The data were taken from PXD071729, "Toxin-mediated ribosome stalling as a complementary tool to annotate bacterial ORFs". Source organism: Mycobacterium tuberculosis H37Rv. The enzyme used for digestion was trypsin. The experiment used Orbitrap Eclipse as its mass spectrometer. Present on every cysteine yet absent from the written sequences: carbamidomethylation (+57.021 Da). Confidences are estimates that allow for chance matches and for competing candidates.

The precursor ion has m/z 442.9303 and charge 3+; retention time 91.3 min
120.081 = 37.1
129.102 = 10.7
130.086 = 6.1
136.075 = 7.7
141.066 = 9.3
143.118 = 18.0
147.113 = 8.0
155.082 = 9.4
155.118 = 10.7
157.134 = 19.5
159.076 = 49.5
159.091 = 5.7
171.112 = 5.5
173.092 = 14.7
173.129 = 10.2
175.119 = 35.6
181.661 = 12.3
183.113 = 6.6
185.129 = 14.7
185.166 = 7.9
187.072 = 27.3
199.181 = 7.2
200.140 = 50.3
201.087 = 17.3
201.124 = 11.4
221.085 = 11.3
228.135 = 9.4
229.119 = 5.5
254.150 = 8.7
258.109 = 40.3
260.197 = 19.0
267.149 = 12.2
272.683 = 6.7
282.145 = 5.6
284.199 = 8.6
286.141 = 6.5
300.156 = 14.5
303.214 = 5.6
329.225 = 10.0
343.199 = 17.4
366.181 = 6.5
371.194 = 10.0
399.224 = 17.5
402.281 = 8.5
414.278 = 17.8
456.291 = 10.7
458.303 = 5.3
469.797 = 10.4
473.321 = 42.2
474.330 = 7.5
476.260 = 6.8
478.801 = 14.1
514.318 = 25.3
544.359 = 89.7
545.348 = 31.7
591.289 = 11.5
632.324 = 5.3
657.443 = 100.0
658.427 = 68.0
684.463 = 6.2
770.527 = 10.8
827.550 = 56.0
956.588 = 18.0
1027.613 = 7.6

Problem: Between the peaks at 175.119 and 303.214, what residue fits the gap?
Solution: The interval measures 128.095 and matches lysine (K), residue mass 128.095.

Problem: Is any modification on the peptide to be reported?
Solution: None to report.

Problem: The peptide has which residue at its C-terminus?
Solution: The residue is arginine (R).

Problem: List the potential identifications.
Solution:
  DAIAEGILAAVKR [99%]

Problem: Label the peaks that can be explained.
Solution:
m/z 143.12: internal GI-CO
m/z 157.13: internal AI-CO
m/z 159.08: a2
m/z 171.11: internal GI
m/z 173.09: internal AE-CO
m/z 175.12: y1
m/z 185.13: internal AI
m/z 187.07: b2
m/z 201.09: internal AE
m/z 258.11: internal AEG
m/z 272.68: y5++
m/z 282.15: b3-H2O
m/z 284.20: internal GIL
m/z 300.16: b3
m/z 303.21: y2
m/z 329.23: y6++
m/z 343.20: a4
m/z 371.19: b4
m/z 402.28: y3
m/z 414.28: y8++
m/z 456.29: y4-NH3
m/z 469.80: y9-H2O++
m/z 473.32: y4
m/z 478.80: y9++
m/z 514.32: y10++
m/z 544.36: y5
m/z 657.44: y6
m/z 770.53: y7
m/z 827.55: y8
m/z 956.59: y9

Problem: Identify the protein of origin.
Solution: N-acetylmuramoyl-L-alanine amidase CwlM (cwlM, L7N653), residues 359 to 371.

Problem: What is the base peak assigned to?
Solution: The peak at m/z 657.443 is y6: the last 6 residues (LAAVKR), charge 1+.

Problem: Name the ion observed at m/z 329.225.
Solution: That peak, m/z 329.225, is y6++: the last 6 residues (LAAVKR), charge 2+.